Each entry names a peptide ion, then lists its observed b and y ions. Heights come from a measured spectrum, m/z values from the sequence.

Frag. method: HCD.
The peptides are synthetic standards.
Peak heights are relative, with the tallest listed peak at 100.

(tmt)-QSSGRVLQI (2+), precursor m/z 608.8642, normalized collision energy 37
(260.1605, 33) <y2>
(358.2288, 67) <b1>
(373.2113, 67) <b5²⁺>
(422.7455, 17) <b6²⁺>
(445.2608, 17) <b2>
(479.2876, 50) <b7²⁺>
(532.2928, 17) <b3>
(543.3169, 100) <b8²⁺>
(772.4676, 17) <y7>
(859.4996, 67) <y8>

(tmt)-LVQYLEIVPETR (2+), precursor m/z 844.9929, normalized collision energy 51
(175.1190, 51) <y1>
(276.1666, 53) <y2>
(343.2543, 100) <b1>
(405.2092, 17) <y3>
(442.3227, 52) <b2>
(502.2620, 15) <y4>
(570.3813, 72) <b3>
(601.3304, 4) <y5>
(714.4145, 3) <y6>
(733.4446, 31) <b4>
(843.4570, 1) <y7>
(846.5287, 9) <b5>
(975.5712, 5) <b6>

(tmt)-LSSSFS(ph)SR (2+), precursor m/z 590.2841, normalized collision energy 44
(175.1190, 100) <y1>
(262.1510, 25) <y2>
(343.2543, 38) <b1>
(430.2863, 29) <b2>
(517.3184, 35) <b3>
(604.3503, 47) <b4>
(751.4188, 6) <b5>

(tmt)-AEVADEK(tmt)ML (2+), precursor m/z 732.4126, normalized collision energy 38
(301.2073, 46) <b1>
(430.2499, 98) <b2>
(529.3184, 43) <b3>
(600.3555, 29) <b4>
(601.3451, 55) <b7²⁺>
(620.4003, 29) <y3>
(666.8653, 24) <b8²⁺>
(715.3824, 100) <b5>
(749.4429, 64) <y4>
(844.4250, 34) <b6>
(864.4698, 20) <y5>
(935.5070, 29) <y6>
(1034.5753, 22) <y7>
(1163.6179, 13) <y8>

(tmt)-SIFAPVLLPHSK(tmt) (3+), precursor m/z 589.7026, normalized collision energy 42
(300.6870, 35) <y3²⁺>
(317.2022, 11) <b1>
(349.2133, 12) <y4²⁺>
(376.2757, 19) <y1>
(430.2863, 20) <b2>
(462.2974, 3) <y6²⁺>
(463.3078, 75) <y2>
(577.3547, 37) <b3>
(600.3667, 24) <y3>
(648.3918, 100) <b4>
(696.4161, 1) <b11²⁺>
(697.4194, 43) <y4>
(745.4446, 8) <b5>
(810.5035, 2) <y5>
(844.5130, 33) <b6>
(957.5970, 9) <b7>
(1070.6812, 1) <b8>